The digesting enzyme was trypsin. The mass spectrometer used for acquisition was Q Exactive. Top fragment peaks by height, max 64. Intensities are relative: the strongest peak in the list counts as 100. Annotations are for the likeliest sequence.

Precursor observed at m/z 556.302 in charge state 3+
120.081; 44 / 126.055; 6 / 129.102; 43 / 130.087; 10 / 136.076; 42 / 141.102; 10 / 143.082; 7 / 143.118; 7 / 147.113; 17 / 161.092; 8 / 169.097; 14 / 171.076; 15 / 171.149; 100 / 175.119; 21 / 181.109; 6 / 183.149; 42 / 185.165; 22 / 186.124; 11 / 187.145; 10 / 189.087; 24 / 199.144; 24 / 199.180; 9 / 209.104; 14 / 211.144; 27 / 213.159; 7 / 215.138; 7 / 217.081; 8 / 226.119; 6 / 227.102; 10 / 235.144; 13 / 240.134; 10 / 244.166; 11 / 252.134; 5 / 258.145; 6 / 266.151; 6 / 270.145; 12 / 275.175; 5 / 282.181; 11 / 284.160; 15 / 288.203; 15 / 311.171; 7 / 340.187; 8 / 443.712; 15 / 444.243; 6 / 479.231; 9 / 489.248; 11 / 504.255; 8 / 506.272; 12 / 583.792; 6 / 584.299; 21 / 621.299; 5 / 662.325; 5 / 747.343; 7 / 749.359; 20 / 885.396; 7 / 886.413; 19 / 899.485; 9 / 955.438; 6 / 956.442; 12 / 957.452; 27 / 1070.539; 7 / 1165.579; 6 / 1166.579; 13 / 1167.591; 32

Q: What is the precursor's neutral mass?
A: The expression (m/z − 1.00728) × 3 evaluates to 1665.884 Da.

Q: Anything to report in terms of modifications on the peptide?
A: Yes; dioxidation on W12.

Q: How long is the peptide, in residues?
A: Number of residues: 14.

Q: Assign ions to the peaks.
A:
- 171.149: a2
- 175.119: y1
- 199.144: b2
- 282.181: int. PIA
- 288.203: y2
- 443.712: y6++
- 479.231: y7++
- 489.248: y3-NH3
- 506.272: y3
- 584.299: y9++
- 621.299: y4
- 662.325: int. PIAHQD
- 749.359: y5
- 886.413: y6
- 957.452: y7
- 1070.539: y8
- 1167.591: y9

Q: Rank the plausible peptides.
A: VVSTLPIAHQDW[Dioxidation]LR
Estimated confidence: 90%